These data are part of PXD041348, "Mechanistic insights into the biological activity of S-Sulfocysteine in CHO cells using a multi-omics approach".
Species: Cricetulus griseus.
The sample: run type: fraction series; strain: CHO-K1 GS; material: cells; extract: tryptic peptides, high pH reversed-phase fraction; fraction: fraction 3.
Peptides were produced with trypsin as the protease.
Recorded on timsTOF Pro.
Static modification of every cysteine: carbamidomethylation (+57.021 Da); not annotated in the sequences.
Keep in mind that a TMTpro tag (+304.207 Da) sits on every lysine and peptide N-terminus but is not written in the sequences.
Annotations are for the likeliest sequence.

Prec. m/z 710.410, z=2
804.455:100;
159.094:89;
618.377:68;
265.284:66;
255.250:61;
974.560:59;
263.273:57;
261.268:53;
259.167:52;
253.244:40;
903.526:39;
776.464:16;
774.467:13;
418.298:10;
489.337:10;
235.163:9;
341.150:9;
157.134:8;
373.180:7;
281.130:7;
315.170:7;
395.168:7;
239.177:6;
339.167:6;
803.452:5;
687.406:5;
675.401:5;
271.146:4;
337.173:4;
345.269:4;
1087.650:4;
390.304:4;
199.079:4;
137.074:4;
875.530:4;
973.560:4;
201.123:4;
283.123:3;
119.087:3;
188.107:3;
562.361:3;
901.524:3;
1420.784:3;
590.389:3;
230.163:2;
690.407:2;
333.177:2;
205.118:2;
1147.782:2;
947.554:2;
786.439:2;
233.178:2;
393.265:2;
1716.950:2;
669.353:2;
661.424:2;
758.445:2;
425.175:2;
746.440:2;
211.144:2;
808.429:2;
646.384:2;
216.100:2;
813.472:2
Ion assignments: 159.094 [immonium W] | 205.118 [y2] | 315.170 [y3-H2O] | 333.177 [y3] | 390.304 [a1] | 418.298 [b1] | 489.337 [b2] | 590.389 [a3] | 618.377 [b3] | 776.464 [a4] | 786.439 [b4-H2O] | 804.455 [b4] | 875.530 [a5] | 903.526 [b5] | 974.560 [b6] | 1087.650 [b7]
Rank 1: LAEWVAIQSV (confident)
Share of listed intensity explained: 46%
Backbone bonds with an ion: 8 of 9
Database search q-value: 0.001
From protein: Cytosolic non-specific dipeptidase (Cndp2, G3I692)
Protein's organism: Cricetulus griseus
Observed mass: 1418.805 Da
Residues whose order the peaks leave open: S9-V10